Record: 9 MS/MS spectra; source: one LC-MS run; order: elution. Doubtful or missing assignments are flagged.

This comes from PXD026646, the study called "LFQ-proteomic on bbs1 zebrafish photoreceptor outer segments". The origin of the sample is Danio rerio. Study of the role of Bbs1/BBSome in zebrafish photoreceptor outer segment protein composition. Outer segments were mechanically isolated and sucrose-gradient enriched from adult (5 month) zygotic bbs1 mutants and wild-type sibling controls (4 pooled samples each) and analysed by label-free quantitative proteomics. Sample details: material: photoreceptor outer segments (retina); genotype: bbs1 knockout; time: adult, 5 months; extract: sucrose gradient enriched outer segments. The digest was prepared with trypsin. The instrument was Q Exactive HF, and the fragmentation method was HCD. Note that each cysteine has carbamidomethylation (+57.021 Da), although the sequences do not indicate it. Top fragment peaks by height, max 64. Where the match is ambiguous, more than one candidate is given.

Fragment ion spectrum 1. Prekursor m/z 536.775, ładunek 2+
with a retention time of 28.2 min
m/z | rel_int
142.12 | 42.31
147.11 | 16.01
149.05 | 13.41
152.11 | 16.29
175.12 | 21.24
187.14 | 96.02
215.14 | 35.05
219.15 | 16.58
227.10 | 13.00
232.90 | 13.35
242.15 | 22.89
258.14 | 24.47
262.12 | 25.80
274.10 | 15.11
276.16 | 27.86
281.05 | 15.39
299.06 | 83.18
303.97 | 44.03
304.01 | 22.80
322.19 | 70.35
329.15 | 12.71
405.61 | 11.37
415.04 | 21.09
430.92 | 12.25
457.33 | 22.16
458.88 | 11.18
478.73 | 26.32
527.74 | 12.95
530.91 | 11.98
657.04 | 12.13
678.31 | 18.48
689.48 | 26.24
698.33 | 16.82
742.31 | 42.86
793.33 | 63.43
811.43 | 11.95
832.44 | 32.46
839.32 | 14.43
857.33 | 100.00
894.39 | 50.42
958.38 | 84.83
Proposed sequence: FNLHSTPEK, probability 65%
Interpreted peaks:
276.16 y2
262.12 b2
258.14 y2-18
147.11 y1
811.43 y7

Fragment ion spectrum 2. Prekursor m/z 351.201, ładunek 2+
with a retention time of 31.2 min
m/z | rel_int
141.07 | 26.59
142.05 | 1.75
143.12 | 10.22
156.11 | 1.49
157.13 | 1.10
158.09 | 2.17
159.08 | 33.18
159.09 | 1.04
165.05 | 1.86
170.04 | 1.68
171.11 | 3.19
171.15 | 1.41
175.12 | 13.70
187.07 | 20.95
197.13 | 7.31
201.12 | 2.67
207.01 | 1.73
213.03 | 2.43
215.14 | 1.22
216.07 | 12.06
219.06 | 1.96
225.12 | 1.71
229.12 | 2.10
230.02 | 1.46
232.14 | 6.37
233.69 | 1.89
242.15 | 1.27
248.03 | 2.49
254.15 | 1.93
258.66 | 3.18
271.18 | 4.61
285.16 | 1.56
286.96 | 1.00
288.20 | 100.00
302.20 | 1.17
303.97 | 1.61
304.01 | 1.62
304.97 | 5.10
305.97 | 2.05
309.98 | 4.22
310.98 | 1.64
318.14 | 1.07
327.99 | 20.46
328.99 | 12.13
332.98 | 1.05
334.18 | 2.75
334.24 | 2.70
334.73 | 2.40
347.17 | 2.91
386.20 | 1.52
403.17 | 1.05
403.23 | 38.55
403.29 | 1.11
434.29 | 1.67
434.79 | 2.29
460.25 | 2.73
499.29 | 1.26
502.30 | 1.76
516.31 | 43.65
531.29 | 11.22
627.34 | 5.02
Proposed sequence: GLALDGR, probability 50%
Interpreted peaks:
175.12 y1
531.29 y5
143.12 a2
232.14 y2
627.34 y6-17
171.11 b2
347.17 y3
460.25 y4
158.09 y1-17
242.15 b3

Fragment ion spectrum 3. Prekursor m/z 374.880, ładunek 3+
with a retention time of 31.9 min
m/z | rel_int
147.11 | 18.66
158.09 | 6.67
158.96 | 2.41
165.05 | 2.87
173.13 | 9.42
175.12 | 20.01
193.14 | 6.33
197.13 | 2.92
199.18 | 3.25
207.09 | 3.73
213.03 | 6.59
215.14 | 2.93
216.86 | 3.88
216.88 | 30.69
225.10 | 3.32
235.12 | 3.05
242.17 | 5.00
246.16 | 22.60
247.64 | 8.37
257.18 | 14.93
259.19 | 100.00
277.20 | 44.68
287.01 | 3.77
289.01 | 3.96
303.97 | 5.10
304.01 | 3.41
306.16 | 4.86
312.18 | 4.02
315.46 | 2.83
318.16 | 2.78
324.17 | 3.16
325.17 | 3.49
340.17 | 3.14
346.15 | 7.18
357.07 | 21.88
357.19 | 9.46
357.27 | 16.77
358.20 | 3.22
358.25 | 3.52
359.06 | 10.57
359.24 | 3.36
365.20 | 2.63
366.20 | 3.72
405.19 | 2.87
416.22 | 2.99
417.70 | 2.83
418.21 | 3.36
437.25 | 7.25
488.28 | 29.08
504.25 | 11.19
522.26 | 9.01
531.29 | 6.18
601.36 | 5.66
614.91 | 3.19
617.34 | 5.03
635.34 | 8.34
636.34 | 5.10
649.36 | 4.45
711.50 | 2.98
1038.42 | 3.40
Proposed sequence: TPHSVIIEAR, probability 80%
Interpreted peaks:
488.28 y4
246.16 y2
175.12 y1
504.25 b5-18
357.19 y3-18
522.26 b5
635.34 b6
437.25 internal HSVI
158.09 y1-17
601.36 y5
617.34 b6-18
306.16 internal HSV-18
324.17 internal HSV
405.19 b4-18
318.16 b3-18

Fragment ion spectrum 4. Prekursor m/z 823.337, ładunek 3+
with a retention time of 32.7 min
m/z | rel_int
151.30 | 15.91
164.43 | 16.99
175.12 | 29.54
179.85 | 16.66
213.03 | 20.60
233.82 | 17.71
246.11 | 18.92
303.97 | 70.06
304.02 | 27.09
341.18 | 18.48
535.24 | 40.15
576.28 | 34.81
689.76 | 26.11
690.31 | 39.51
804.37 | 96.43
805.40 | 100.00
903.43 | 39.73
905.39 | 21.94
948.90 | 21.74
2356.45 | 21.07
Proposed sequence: no reliable match

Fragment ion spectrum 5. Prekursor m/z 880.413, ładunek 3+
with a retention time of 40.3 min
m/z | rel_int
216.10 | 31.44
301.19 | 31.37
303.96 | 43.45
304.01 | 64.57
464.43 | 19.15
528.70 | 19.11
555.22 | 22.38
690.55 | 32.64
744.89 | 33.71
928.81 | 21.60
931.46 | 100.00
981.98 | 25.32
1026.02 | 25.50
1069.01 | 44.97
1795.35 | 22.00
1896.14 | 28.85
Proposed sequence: ESNTASSTPM[Oxidation]EPQTTVVHNPVDGPK, probability 60%
Interpreted peaks:
931.46 y17^2+
1069.01 y20^2+
744.89 y14^2+
301.19 y3
981.98 y18^2+

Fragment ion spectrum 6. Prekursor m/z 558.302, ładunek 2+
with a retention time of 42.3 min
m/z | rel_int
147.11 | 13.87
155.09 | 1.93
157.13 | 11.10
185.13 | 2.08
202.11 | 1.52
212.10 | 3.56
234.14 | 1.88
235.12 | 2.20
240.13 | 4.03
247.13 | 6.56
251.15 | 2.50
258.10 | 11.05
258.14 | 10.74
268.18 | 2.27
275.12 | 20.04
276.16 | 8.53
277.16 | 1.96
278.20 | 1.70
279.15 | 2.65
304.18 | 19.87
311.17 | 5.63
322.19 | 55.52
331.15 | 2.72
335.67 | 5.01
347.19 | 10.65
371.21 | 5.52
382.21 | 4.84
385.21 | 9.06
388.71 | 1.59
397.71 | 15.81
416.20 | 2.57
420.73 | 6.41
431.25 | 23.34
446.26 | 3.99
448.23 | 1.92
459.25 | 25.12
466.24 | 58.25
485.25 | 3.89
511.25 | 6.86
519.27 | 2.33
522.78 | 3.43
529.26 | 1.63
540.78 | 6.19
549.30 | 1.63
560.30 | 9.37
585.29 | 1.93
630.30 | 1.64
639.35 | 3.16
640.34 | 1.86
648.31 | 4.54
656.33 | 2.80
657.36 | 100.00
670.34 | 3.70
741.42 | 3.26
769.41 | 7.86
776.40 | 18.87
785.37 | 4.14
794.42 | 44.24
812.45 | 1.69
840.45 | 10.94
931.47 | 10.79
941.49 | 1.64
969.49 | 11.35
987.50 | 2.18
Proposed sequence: unidentified

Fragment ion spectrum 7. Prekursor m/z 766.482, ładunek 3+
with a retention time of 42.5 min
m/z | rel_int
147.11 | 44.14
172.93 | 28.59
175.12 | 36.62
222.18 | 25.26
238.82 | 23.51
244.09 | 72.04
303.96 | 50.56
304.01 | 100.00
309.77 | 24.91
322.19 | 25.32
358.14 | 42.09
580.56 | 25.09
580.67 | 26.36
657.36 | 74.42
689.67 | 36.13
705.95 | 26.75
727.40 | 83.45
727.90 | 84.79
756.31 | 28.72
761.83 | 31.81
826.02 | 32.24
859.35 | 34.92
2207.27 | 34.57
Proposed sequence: none found

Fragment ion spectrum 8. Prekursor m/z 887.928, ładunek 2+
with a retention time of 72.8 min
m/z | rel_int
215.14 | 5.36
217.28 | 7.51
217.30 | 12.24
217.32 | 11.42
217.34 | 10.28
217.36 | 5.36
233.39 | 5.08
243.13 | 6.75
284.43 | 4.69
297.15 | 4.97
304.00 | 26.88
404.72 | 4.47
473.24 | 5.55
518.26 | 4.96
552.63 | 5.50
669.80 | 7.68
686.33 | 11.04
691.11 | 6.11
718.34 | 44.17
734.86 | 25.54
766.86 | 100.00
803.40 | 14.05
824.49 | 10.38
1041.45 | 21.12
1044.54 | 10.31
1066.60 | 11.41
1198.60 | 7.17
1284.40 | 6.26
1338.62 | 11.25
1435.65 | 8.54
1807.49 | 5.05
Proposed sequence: ELPPPTVPM[Oxidation]DYSWAR, probability 90%
Source protein: ATP-citrate synthase isoform X1 (aclya, A0AC58ILN4)
Organism: Danio rerio
Interpreted peaks:
766.86 y13^2+
718.34 y12^2+
734.86 y13-64^2+
1041.45 y8
1338.62 y11
1435.65 y12
669.80 y11^2+
243.13 b2
215.14 a2

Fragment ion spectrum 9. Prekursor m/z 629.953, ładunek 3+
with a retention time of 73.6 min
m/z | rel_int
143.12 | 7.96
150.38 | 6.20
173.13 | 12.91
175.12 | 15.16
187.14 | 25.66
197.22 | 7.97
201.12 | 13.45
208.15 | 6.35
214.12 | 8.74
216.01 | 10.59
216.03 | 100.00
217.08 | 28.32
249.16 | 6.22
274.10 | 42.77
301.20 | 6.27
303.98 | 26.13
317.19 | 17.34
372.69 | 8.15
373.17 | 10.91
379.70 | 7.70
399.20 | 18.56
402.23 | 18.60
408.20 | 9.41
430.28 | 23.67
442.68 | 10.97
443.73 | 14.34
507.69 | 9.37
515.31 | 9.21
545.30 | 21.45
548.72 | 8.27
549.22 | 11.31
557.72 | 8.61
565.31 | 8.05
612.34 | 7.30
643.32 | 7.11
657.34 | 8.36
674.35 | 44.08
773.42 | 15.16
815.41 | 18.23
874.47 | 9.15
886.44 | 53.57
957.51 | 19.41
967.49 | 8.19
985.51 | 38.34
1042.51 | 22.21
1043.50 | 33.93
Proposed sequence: unassigned